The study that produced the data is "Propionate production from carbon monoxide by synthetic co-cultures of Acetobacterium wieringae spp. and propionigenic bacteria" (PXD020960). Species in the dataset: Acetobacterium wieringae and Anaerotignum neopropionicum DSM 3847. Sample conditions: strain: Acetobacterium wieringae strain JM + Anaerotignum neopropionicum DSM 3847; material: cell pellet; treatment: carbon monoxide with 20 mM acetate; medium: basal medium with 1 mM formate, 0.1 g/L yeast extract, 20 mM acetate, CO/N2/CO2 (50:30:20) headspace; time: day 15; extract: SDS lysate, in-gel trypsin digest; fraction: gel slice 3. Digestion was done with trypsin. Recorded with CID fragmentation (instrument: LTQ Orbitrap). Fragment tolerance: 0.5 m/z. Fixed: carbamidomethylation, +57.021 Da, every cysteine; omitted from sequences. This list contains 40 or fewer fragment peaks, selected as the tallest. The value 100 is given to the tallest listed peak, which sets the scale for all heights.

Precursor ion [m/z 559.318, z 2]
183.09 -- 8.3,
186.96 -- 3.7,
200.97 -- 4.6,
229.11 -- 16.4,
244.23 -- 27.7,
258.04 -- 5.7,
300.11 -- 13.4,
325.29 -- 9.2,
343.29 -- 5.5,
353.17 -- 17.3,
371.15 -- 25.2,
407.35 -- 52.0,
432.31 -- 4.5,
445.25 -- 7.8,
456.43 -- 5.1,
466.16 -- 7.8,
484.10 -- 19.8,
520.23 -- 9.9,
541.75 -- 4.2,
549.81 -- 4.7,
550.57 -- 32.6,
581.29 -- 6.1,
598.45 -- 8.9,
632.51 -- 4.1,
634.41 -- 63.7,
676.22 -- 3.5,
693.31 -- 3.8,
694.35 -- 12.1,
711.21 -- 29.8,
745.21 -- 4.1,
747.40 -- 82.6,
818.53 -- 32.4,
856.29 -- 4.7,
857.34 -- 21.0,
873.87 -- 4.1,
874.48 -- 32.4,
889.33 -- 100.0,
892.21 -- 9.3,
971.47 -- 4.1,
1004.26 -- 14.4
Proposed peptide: IDAAINLYPK 99%
Modified residues: none | Chemical formula: C52H84N12O15 | Calculated monoisotopic mass: 1116.6179 Da | Bond coverage: 9 of 9 | Source protein: Sialic acid TRAP transporter permease protein SiaT (siaT_2, A0A136WHL2) | Position in protein: 69-78 | Residues the ladder does not order: none
Fragment annotation: 200.97 -> a2; 229.11 -> b2; 244.23 -> y2; 300.11 -> b3; 343.29 -> a4; 353.17 -> b4-H2O; 371.15 -> b4; 407.35 -> y3; 445.25 -> y8++; 466.16 -> b5-H2O; 484.10 -> b5; 520.23 -> y4; 550.57 -> precursor-H2O++; 581.29 -> b6-NH3; 598.45 -> b6; 634.41 -> y5; 693.31 -> b7-H2O; 694.35 -> b7-NH3; 711.21 -> b7; 747.40 -> y6; 818.53 -> y7; 856.29 -> b8-H2O; 857.34 -> b8-NH3; 874.48 -> b8; 889.33 -> y8; 971.47 -> b9; 1004.26 -> y9